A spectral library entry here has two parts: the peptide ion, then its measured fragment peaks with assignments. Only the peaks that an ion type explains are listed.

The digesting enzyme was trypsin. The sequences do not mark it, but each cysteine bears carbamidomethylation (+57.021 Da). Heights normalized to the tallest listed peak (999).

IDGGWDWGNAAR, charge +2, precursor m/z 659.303
158.093[57](y1-NH3) 159.091[780](immonium W) 175.119[349](y1) 201.123[349](a2)
229.118[366](b2) 230.079[54](int DGG) 286.141[62](b3) 317.193[107](y3)
343.163[65](b4) 416.155[175](int DGGW) 431.232[81](y4) 488.257[736](y5)
674.336[999](y6) 789.362[768](y7) 975.434[84](y8) 1032.447[80](y9)
1089.491[456](y10) 1204.499[308](y11)
Assignment confidence: 0.99

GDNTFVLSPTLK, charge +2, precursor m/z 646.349
120.081[304](immonium F) 129.102[170](y1-H2O) 130.086[104](y1-NH3) 145.061[111](a2)
147.113[195](y1) 157.098[17](int SP-CO) 171.112[31](int PT-CO) 173.056[193](b2)
181.097[99](int PT-H2O) 185.092[27](int SP) 188.102[131](int NT-CO) 198.087[98](int NT-H2O)
199.108[92](int PT) 216.097[191](int NT) 219.148[39](int FV-CO) 221.128[29](int TF-CO)
230.078[24](int DN) 231.114[20](int TF-H2O) 242.186[67](y2-H2O) 247.144[40](int FV)
249.123[81](int TF) 260.196[220](y2) 268.130[74](int SPT-H2O) 269.088[92](b3-H2O)
286.139[63](int SPT) 287.098[92](b3) 294.180[107](int PTL-H2O) 312.192[72](int PTL)
345.155[22](int NTF-H2O) 360.151[62](a4) 361.244[77](y3) 363.165[30](int NTF)
370.135[323](b4-H2O) 388.147[245](b4) 399.222[73](int LSPT) 440.288[129](y4-H2O)
458.296[937](y4) 494.292[66](y9-H2O++) 507.221[27](a5) 517.204[107](b5-H2O)
527.314[63](y5-H2O) 535.213[36](b5) 545.329[690](y5) 617.259[69](b6-NH3)
640.400[82](y6-H2O) 658.413[807](y6) 739.467[37](y7-H2O) 757.480[999](y7)
904.548[648](y8) 1005.589[131](y9)
Assignment confidence: 0.99

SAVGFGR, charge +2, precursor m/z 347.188
60.045[117](a1) 72.081[979](immonium V) 112.087[17](immonium R-NH3) 120.081[120](immonium F)
129.103[28](int VG-CO) 131.081[841](a2) 143.118[89](int AV-CO) 157.097[40](int VG)
158.092[68](y1-NH3) 159.076[526](b2) 171.113[32](int AV) 175.119[112](y1)
177.102[14](int GF-CO) 205.097[32](int GF) 215.113[107](y2-NH3) 232.140[53](y2)
258.144[11](b3) 262.119[11](int GFG) 268.154[13](y5++) 362.181[39](y3-NH3)
379.208[103](y3) 419.202[55](y4-NH3) 436.230[999](y4) 518.276[30](y5-NH3)
535.297[548](y5) 606.333[29](y6)
Assignment confidence: 0.99